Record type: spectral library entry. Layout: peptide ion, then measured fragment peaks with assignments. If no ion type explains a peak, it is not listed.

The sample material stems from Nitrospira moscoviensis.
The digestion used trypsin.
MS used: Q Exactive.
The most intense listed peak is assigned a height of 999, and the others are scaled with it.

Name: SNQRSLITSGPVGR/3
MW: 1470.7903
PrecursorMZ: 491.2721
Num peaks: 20
112.088 192 imm. R-NH3
158.093 243 y1-NH3
169.134 244 int PV-CO
171.076 169 int TS-H2O
175.119 999 y1
189.088 179 int TS
197.130 221 int PV
201.124 162 int SL
202.084 171 b2
214.634 204 y4(2+)
215.138 216 int IT
232.141 152 y2
331.208 222 y3
428.263 762 y4
485.286 744 y5
572.315 980 y6
658.364 502 a6
673.366 667 y7
686.355 827 b6
799.435 310 b7
Match confidence: confident

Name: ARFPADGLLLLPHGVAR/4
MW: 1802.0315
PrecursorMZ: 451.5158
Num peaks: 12
175.119 999 y1
228.147 187 b2
270.158 156 y5(2+)
318.682 323 y6(2+)
375.215 348 b3
402.251 228 y4
539.307 135 y5
543.304 177 b5
636.360 635 y6
715.350 350 b7
749.445 174 y7
828.446 119 b8
Match confidence: confident

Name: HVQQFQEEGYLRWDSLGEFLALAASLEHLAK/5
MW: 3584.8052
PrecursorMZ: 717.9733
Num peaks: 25
247.130 69 b4(2+)
251.151 83 int HL
258.108 96 int QE
261.160 99 int FL
276.135 129 int QF
320.665 84 b5(2+)
331.234 83 y3
332.198 69 int FLA
334.141 110 int GEF
347.184 328 b3-H2O
365.194 226 b3
468.295 208 y4
493.253 999 b4
580.311 81 y5-NH3
597.338 134 y5
612.327 109 a5
640.322 404 b5
710.424 120 y6
768.379 190 b6
797.455 352 y7
868.491 487 y8
939.528 606 y9
1052.613 353 y10
1123.651 312 y11
1236.734 86 y12
Match confidence: confident